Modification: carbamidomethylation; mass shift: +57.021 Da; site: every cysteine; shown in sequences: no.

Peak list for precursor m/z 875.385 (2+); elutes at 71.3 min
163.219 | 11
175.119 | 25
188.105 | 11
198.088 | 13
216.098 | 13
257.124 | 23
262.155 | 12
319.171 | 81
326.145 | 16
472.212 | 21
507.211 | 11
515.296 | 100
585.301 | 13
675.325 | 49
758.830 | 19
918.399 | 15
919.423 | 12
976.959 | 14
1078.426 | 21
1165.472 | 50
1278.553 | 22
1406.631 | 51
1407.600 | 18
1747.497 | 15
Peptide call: NTQQLSCNECPVGSR
Chance of being right: 99%
Modified residues: only the fixed ones | Formula: C67H112N24O27S2 | Theoretical neutral mass: 1748.7570 Da | Share of listed intensity explained: 87% | Bond coverage: 11 of 14 | From protein: Uncharacterized protein (TRIADDRAFT_55968, B3RTL5) | Neutral mass: 1748.755 Da
Identified fragments:
515.30 y5
319.17 y3
1406.63 y12
1165.47 y10
675.33 y6
175.12 y1
257.12 int. QQ
1278.55 y11
472.21 b4
1078.43 y9
758.83 y13-H2O^2+
326.15 b3-H2O
918.40 y8
216.10 b2
585.30 b5
198.09 b2-H2O
262.16 y2
188.11 a2

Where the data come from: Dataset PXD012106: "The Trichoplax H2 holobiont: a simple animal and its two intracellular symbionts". The sample was prepared from Trichoplax sp. H2. Sample details: material: whole animals. Proteins were proteolysed with trypsin. Note that the data were acquired on Q Exactive with HCD fragmentation.